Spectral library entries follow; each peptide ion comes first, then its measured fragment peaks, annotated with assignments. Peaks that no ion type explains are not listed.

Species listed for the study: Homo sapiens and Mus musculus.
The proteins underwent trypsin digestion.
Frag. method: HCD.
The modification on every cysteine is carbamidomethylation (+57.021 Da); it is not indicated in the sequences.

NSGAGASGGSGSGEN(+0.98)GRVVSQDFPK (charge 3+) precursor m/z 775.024
129.066 5 int(GA)
129.101 17 y1-18
147.113 13 y1
174.087 16 a2
186.087 8 int(GAG)
202.082 38 b2
216.099 7 int(SQ)
226.155 9 y2-18
241.093 6 b3-18
242.078 5 b3-17
244.165 46 y2
259.104 25 b3
330.140 10 b4
391.234 23 y3
440.189 8 b6-18
441.174 9 b6-17
721.344 6 y6
789.383 12 y15^2
832.894 13 y16^2
861.407 17 y17^2
889.919 61 y18^2
924.426 7 y19-18^2
933.435 100 y19^2
968.957 19 y20^2
988.457 8 y21-18^2
997.464 66 y21^2
1032.979 13 y22^2
1061.499 21 y23^2
1132.606 9 y10
Estimated confidence: highly likely

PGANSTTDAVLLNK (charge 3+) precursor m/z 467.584
127.087 21 a2
129.102 100 y1-18
130.086 49 y1-17
147.113 67 y1
226.120 37 b3
244.131 24 y2-17
261.156 90 y2
340.163 43 b4
374.240 69 y3
409.184 26 b5-18
427.195 27 b5
487.324 90 y4
586.392 46 y5
657.425 35 y6
744.314 63 b8
772.459 49 y7
815.362 22 b9
Estimated confidence: almost certain

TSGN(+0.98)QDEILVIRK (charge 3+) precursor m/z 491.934
129.102 18 y1-18
130.087 8 y1-17
145.060 14 int(SG)
147.113 21 y1
161.092 81 a2
173.056 7 int(GN(+0.98))
189.087 34 b2
244.094 13 int(N(+0.98)Q)
258.187 6 y4^2
303.214 21 y2
314.731 11 y5^2
416.139 8 int(GN(+0.98)QD)
416.297 42 y3
515.366 78 y4
548.328 7 y9-18^2
548.824 20 y9-17^2
557.329 10 y9^2
604.222 10 b6
614.843 8 y10^2
628.448 100 y5
643.357 59 y11^2
686.871 29 y12^2
715.253 12 b7-18
733.262 11 b7
741.531 41 y6
870.587 26 y7
985.607 36 y8
Estimated confidence: highly likely